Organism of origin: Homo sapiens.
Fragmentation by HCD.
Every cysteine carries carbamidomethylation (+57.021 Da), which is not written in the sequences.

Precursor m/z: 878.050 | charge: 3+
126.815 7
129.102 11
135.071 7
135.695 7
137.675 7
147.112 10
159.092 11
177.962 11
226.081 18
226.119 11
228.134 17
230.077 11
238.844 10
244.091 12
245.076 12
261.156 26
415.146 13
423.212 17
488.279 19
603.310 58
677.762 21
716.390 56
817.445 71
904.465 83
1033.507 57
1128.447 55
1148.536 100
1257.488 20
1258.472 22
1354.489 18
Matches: {"VWHTMDDNEENLDESTIDNLNK": 0.99}
Modifications: none | Molecular formula: C109H166N30O44S | Calculated mass: 2631.1395 Da | Explained intensity: 88% | From protein: Glutaminyl-peptide cyclotransferase (QPCT, Q16769) | Residues: 328-349 | Protein's organism: Homo sapiens
Assigned peaks:
y10: 1148.536
y8: 904.465
y7: 817.445
y5: 603.310
y9: 1033.507
y6: 716.390
b9: 1128.447
y2: 261.156
b11-NH3²⁺: 677.762
b10: 1257.488
y4: 488.279
b11-NH3: 1354.489
NE-H2O internal: 226.081
b3: 423.212
NL internal: 228.134
NE internal: 244.091
DE internal: 245.076
imm(W): 159.092
DN internal: 230.077
y1-H2O: 129.102
y1: 147.112